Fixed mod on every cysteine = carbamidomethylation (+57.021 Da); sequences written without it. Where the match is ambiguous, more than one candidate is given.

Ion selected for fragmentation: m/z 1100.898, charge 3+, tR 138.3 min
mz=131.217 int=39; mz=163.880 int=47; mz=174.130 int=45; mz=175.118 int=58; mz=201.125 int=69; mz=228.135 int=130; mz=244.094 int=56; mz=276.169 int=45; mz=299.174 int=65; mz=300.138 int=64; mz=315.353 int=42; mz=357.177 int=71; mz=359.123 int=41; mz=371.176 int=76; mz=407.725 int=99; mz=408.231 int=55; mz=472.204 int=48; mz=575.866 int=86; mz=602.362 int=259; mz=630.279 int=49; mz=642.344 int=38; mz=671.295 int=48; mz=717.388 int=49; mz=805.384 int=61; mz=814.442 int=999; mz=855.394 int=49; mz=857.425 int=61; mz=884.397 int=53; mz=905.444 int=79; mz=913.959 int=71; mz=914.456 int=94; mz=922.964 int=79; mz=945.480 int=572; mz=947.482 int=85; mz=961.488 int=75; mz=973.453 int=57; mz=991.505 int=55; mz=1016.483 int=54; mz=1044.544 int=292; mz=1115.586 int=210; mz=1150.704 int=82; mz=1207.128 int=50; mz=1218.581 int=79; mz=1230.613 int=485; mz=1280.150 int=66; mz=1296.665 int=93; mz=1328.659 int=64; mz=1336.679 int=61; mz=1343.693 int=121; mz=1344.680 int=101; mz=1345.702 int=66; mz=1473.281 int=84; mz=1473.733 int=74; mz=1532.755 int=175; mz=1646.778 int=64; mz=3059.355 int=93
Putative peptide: INEDGTLFDGRPIESLSLIDAVMPDVVQTR (almost certain, 99%)
PTMs: none; Calculated monoisotopic mass: 3299.6708 Da; Intensity explained: 63%; Backbone bonds with an ion: 16 of 29; Precursor neutral mass: 3299.672 Da; Peptide ends: one end was not made by the enzyme; Residues the ladder does not order: I1-N2, G5-T6, L7-R11, P12-S17, V26-Q28
Ions assigned: 175.12 is y1; 201.13 is internal SL; 228.14 is b2; 244.09 is internal NE; 276.17 is y2; 357.18 is b3; 407.73 is y7^2; 472.20 is b4; 602.36 is y5; 630.28 is b6; 717.39 is y6; 814.44 is y7; 913.96 is b17-18^2; 914.46 is b17-18^2 13C; 922.96 is b17^2; 945.48 is y8; 1044.54 is y9; 1115.59 is y10; 1218.58 is b11; 1230.61 is y11; 1343.69 is y12

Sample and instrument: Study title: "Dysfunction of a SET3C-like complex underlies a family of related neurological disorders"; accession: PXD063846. Derived from Mus musculus. Conditions of this sample: strain: Flp-In T-REx 293; material: cells; genotype: TBLR1 knockout; treatment: bait: wild-type TBLR1-mCherry. Digestion of the proteins employed trypsin. These are HCD spectra.